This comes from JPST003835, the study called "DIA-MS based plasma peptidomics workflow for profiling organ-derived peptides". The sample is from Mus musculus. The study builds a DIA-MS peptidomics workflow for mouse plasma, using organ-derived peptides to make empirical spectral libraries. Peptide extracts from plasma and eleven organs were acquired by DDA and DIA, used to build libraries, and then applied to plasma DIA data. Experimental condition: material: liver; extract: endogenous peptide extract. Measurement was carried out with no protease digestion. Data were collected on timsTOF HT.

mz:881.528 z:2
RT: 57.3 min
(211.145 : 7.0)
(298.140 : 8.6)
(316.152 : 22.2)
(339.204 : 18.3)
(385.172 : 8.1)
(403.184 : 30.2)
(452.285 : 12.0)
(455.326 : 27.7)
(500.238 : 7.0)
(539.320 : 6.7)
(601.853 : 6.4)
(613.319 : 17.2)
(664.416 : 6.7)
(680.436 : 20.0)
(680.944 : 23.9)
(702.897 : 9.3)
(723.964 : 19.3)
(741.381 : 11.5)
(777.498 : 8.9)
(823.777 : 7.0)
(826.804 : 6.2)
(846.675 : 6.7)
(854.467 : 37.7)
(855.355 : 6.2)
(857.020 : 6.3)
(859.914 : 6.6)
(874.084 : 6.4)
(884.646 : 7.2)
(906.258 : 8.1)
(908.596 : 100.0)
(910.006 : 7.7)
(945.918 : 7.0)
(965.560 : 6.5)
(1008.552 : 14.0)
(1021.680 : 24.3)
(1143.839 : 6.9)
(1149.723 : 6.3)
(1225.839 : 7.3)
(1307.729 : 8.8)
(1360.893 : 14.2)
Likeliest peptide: [+42.0106]-SSVSPIQIPSRLPLLL
Confidence: 0.99
Modified residues: acetylation on the N-terminus
Formula: C81H140N20O23
Theoretical neutral mass: 1761.0400 Da
Matched intensity: 74%
Source protein: Lon protease homolog 2, peroxisomal (Lonp2, Q9DBN5)
Protein positions: 2-17
Organism: Mus musculus
Order taken from the database: S1-V3, P9-L12
Labelled peaks: int. PI 211.145; b3-H2O+ 298.140; b3+ 316.152; int. PIQ 339.204; b4-H2O+ 385.172; b4+ 403.184; int. PIQI 452.285; y4+ 455.326; b5+ 500.238; b6+ 613.319; int. PSRLPL 664.416; y12++ 680.436; y12++ M+1 680.944; b13++ 702.897; y13++ 723.964; b7+ 741.381; b8+ 854.467; y8+ 908.596; y9+ 1021.680; y10+ 1149.723; b12+ 1307.729